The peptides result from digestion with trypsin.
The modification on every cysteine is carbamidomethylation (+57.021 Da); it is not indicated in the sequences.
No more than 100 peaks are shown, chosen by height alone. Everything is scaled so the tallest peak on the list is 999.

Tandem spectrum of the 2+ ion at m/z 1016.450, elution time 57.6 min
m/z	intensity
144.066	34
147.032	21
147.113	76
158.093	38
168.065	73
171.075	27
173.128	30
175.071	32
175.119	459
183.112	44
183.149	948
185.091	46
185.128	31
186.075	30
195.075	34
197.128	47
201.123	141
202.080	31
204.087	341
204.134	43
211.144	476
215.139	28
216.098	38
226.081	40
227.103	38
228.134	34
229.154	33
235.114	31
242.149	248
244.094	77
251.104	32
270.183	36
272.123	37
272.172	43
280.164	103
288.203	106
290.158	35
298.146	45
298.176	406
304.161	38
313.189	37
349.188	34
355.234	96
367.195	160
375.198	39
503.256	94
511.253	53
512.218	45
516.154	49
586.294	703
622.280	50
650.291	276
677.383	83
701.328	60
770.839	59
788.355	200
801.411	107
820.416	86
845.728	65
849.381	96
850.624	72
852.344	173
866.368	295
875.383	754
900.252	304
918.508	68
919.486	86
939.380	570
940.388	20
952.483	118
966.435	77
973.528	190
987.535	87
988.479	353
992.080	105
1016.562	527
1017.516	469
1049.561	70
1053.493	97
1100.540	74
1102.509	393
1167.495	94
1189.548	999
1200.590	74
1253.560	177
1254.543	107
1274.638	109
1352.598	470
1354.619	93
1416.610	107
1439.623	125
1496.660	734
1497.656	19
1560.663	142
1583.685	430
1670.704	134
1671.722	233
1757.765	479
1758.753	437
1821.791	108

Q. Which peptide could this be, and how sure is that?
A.
1. PLSSSGSYSNLSSDM[Oxidation]QAER - 0.99

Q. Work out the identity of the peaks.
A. 158.093 y1-NH3; 175.119 y1; 183.149 a2; 211.144 b2; 270.183 a3; 280.164 b3-H2O; 298.176 b3; 304.161 y2; 367.195 b4-H2O; 375.198 y3; 503.256 y4; 511.253 b6-H2O; 586.294 y5-CH4SO; 650.291 y5; 788.355 y7-CH4SO; 852.344 y7; 875.383 y8-CH4SO; 939.380 y8; 940.388 y8 iso1; 1102.509 y10-CH4SO; 1189.548 y11-CH4SO; 1253.560 y11; 1416.610 y12; 1496.660 y14-CH4SO; 1497.656 y14-CH4SO iso1; 1560.663 y14; 1583.685 y15-CH4SO; 1757.765 y17-CH4SO; 1758.753 y17-CH4SO iso1

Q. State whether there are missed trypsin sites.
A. None.

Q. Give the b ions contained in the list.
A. b2 and b3.

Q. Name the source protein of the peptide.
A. Uncharacterized protein (A0A3Q0KRF9), residues 313 to 331 (other genes whose proteins hold it: 2).